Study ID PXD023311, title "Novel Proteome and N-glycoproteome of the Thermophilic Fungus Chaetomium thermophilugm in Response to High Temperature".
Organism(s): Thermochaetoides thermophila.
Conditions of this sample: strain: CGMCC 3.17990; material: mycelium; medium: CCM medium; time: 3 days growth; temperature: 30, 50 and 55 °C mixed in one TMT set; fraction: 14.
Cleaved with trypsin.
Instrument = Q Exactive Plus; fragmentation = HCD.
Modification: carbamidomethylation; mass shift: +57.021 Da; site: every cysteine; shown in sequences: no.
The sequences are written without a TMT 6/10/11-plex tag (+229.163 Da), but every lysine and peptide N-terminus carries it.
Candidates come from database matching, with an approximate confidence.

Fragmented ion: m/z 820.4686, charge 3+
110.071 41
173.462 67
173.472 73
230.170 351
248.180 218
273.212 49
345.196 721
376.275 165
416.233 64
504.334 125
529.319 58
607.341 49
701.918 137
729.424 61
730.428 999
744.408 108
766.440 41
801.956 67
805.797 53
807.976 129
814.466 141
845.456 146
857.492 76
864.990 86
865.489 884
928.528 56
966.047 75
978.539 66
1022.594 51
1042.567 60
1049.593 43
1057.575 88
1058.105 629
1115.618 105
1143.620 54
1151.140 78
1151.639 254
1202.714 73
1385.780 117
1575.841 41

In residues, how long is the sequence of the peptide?
Residues: 16.

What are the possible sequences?
N[Deamidated]ALTNLAETVKDPEQK
P(correct): 99%
Lower-ranked matches: n/a

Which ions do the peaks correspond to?
230.170,intact tag
345.196,b1
376.275,y1
416.233,b2
504.334,y2
529.319,b3
701.918,y8++
730.428,y4
744.408,b5
766.440,y9++
801.956,y10++
807.976,b11++
814.466,precursor-H2O+++
845.456,y5
857.492,b6
865.489,b12++
928.528,b7
966.047,y13++
978.539,b14++
1022.594,y14++
1042.567,b15++
1049.593,y15-NH3++
1057.575,b8
1058.105,y15++
1202.714,y6

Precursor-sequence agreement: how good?
The error is -1.9 ppm relative to the theoretical m/z of 820.4702.